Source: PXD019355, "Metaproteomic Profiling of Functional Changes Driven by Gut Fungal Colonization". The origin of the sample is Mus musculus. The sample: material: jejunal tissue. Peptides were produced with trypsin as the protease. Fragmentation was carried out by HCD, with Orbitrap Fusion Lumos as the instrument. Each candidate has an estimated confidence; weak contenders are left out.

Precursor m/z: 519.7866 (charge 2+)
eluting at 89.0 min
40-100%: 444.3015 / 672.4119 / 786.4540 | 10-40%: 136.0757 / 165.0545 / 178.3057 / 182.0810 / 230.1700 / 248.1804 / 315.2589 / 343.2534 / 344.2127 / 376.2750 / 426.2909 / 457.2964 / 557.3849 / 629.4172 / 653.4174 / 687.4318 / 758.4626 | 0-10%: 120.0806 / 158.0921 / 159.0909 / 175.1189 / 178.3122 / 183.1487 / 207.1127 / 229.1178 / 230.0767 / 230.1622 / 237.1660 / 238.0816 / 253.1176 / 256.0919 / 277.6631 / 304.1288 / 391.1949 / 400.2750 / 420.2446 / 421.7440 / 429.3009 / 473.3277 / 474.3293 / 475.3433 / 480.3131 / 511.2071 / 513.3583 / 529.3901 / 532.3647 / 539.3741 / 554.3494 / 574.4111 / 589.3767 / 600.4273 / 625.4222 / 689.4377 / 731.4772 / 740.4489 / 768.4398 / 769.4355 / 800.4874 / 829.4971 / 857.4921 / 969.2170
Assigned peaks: 136.0757 Y immonium | 182.0810 y1 | 229.1178 internal LD | 230.0767 internal DN | 230.1700 tag ion | 253.1176 y2 | 315.2589 a1 | 343.2534 b1 | 426.2909 b2-H2O | 444.3015 b2 | 529.3901 a3 | 539.3741 b3-H2O | 557.3849 b3 | 672.4119 b4 | 758.4626 a5 | 768.4398 b5-H2O | 769.4355 b5-NH3 | 786.4540 b5 | 829.4971 a6 | 857.4921 b6
Candidate peptides:
#1 (tmt)-ITLDNAY, confident
Chemical formula: C44[13C]4H76N9[15N]O15
Theoretical neutral mass: 1037.5596 Da
Error: -0.9 ppm
Intensity explained: 57%
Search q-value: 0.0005
Protein's organism: Mus musculus
Cleavage: one end was not made by the enzyme
Residues whose order the peaks leave open: none